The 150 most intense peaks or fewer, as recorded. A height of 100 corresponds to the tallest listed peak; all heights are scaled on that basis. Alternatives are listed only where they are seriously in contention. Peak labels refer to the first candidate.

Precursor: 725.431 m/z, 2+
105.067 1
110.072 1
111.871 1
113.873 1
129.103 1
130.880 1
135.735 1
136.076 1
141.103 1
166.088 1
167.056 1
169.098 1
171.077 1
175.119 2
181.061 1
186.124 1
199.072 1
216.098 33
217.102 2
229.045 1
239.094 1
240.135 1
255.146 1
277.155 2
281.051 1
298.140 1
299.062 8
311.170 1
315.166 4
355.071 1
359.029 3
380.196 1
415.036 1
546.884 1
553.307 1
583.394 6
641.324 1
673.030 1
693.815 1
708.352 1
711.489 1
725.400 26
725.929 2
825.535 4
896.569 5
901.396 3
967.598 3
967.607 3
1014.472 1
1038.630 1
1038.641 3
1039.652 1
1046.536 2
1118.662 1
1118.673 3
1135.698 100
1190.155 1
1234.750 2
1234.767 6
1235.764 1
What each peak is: 1135.698 = y11, 216.098 = b2, 1234.767 = y12, 583.394 = y5, 896.569 = y8, 825.535 = y7, 315.166 = b3, 967.607 = y9, 1118.673 = y11-17, 1038.641 = y10, 175.119 = y1, 217.102 = b2 iso1, 199.072 = b2-17, 240.135 = int PAA, 169.098 = int PA, 311.170 = int PAAA, 298.140 = b3-17, 1235.764 = y12 iso1, 1039.652 = y10 iso1, 141.103 = int PA-28, 711.489 = y6, 553.307 = int PAAANK
Best match: SQVPAAANKPVVLR (99%)
Modified residues: none | Theoretical neutral mass: 1448.8463 Da | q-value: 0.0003 | Source protein: 3-hydroxy-5-phosphonooxypentane-2,4-dione thiolase (lsrF, A0A7H8UDP2) | Residues: 94-107 | Residues whose order the peaks leave open: S1-Q2, P10-L13

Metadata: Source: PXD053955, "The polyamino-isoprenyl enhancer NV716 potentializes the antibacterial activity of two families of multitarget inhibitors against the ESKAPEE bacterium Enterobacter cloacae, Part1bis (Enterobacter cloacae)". Sample from Enterobacter cloacae. The sample: strain: ATCC 23355; material: cell lysate; extract: streptavidin enrichment of click-labelled proteins. The proteins had been digested by trypsin. Tandem mass spectra were obtained on Q Exactive Plus. Fragments with a clear isotope pattern were recalculated as singly charged ions.